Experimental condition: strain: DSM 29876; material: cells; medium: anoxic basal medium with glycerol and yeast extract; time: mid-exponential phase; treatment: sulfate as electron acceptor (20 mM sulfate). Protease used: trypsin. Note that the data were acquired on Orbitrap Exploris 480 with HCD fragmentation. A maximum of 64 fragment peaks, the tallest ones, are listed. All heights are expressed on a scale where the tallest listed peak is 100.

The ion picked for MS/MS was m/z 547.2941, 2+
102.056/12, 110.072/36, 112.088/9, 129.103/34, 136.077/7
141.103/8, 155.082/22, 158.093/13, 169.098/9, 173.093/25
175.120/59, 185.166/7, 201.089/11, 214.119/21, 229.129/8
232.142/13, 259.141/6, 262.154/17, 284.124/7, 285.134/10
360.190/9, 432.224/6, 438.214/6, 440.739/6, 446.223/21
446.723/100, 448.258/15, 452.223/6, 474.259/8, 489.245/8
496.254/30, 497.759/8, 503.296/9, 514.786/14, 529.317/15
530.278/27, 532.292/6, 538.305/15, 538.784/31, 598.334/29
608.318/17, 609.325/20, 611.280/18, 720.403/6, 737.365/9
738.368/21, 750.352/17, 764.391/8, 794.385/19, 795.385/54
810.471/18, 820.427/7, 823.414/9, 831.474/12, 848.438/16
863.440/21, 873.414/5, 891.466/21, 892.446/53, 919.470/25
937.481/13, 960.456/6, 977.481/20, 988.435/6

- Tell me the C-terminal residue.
  That is arginine (R).

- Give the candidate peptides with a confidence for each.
  VNLRDSYAR
Confidence: 99%

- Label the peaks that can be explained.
  immonium R-NH3 at 112.088, immonium Y at 136.077, y1-NH3 at 158.093, y1 at 175.120, b2 at 214.119, y2-NH3 at 229.129, y7-NH3++ at 432.224, y7++ at 440.739, y8-NH3++ at 489.245, y4 at 496.254, y8++ at 497.759, parent-NH3++ at 538.784, b5 at 598.334, y5 at 611.280, y6-NH3 at 750.352, b7 at 848.438, y7-NH3 at 863.440, b8 at 919.470, y8-NH3 at 977.481

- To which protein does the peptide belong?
  SsrA-binding protein (smpB, A0A8S0Y1M9), residues 43 to 51.

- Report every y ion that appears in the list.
  y1, y4, y5, y7 and y8.

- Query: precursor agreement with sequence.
  The calculated m/z equals 547.2911; accordingly, the error equals +5.5 ppm.